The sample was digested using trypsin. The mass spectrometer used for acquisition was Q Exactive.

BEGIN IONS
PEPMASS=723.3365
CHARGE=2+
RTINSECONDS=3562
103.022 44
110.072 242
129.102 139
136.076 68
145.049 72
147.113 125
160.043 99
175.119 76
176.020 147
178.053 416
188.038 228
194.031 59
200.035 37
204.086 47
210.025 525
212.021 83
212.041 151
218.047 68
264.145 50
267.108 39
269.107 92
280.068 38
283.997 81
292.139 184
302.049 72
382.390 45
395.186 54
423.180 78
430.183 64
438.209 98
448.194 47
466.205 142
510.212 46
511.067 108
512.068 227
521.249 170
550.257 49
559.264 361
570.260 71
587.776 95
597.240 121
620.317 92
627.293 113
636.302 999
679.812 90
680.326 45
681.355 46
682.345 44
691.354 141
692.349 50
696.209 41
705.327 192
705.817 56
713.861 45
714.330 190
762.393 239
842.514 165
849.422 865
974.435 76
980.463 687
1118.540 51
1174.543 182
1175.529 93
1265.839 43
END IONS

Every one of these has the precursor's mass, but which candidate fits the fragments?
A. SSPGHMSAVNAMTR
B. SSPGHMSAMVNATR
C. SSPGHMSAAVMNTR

C, i.e. SSPGHMSAAVMNTR. b and y ions that find a matching peak: 12 for A, 12 for B and 14 for C.

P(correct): 99%
Fragment annotation: 110.07 imm(H); 175.12 y1; 269.11 int HM; 292.14 int PGH; 423.18 int PGHM; 438.21 a5; 448.19 b5-H2O; 466.21 b5; 510.21 int PGHMS; 521.25 y4; 550.26 y10-H2O 2+; 559.26 y10 2+; 587.78 y11 2+; 597.24 b6; 620.32 y5; 627.29 y12-H2O 2+; 636.30 y12 2+; 679.81 y13 2+; 691.35 y6; 714.33 precursor-H2O 2+; 762.39 y7; 849.42 y8; 980.46 y9; 1174.54 y11